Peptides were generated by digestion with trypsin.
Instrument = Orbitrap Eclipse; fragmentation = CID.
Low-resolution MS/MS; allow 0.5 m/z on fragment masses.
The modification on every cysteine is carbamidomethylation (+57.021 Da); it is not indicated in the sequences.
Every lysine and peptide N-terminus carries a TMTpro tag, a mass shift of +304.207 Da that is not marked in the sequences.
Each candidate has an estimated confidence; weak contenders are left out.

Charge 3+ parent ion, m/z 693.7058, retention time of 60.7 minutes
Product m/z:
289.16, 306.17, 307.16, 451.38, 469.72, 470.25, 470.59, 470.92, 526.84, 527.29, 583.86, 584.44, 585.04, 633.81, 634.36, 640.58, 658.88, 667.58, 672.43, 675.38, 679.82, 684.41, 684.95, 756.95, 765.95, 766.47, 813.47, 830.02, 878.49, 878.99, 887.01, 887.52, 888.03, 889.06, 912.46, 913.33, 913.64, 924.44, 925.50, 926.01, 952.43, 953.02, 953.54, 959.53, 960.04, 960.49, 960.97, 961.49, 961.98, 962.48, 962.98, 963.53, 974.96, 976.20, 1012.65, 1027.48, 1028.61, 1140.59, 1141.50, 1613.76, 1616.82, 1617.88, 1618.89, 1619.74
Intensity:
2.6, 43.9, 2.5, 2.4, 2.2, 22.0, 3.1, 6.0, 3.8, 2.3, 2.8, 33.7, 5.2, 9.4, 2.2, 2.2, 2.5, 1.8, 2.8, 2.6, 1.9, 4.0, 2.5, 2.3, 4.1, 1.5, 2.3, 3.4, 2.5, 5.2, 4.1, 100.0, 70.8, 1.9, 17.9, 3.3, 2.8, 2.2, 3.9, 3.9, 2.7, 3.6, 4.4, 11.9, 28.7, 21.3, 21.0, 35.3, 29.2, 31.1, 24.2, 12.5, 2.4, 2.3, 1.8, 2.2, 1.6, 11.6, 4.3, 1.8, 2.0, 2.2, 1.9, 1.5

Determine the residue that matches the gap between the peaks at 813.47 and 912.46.
The gap is 98.99, which matches valine (V), residue mass 99.07.

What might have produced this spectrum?
SKDLDVTYQDMR
Match probability: 0.99
Other contenders: none close

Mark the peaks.
306.17 -> y_2 | 813.47 -> y_6 | 912.46 -> y_7 | 1027.48 -> y_8 | 1140.59 -> y_9 | 470.25 -> b_3 2+ | 526.84 -> b_4 2+ | 584.44 -> b_5 2+ | 633.81 -> b_6 2+ | 684.41 -> b_7 2+ | 765.95 -> b_8 2+ | 830.02 -> b_9 2+ | 887.52 -> b_10 2+ | 953.02 -> b_11 2+ | 289.16 -> y_2-NH3 | 756.95 -> b_8-H2O 2+ | 878.49 -> b_10-H2O 2+ | 913.33 -> y_7 iso1 | 1028.61 -> y_8 iso1 | 1141.50 -> y_9 iso1

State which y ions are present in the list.
y2, y6, y7, y8 and y9.

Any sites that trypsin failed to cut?
Yes, 1: after K2.

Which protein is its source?
ESAT-6-like protein (KY5_4649, A0A291QDU2), residues 2 to 13.